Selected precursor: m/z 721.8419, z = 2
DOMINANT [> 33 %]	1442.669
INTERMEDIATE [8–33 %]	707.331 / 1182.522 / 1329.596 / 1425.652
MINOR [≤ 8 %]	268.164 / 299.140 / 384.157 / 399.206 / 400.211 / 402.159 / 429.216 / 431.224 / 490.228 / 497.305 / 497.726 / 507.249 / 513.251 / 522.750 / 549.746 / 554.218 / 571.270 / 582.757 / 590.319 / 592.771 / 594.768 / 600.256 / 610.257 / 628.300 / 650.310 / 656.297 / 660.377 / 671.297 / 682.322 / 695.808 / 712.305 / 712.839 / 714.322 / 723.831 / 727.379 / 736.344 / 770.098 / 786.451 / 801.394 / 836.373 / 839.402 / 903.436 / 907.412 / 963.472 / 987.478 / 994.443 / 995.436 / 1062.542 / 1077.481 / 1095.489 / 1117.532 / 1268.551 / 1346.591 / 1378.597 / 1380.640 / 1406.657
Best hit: LFSTSAEGHNHSR (prob. 99%)
Theoretical neutral mass: 1441.6698 Da
Explained intensity: 70%
Backbone bonds with an ion: 11 of 12
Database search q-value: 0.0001
Termini: one end was not made by the enzyme
Stretches of unproven order: H11-S12
Marked peaks:
1442.669,precursor
707.331,y6
1329.596,y12
1182.522,y11
836.373,y7
1095.489,y10
650.310,y5
712.839,precursor-H2O 2+
907.412,y8
431.224,b4-H2O
513.251,y4
497.726,y9 2+
1077.481,y10-H2O
399.206,y3
582.757,b11-NH3 2+
736.344,b7
656.297,y12-H2O 2+
994.443,y9
1268.551,b12

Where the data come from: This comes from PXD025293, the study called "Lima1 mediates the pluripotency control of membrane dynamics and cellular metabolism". The origin of the sample is Mus musculus. Sample details: treatment: proximity-dependent biotinylation of Lima1 interactors; extract: anti-biotin antibody enrichment of biotinylated peptides. Proteolysis: trypsin. Spectra were acquired on timsTOF Pro. The peak lists were processed by MaxQuant, which moves fragments of known charge to their 1+ m/z.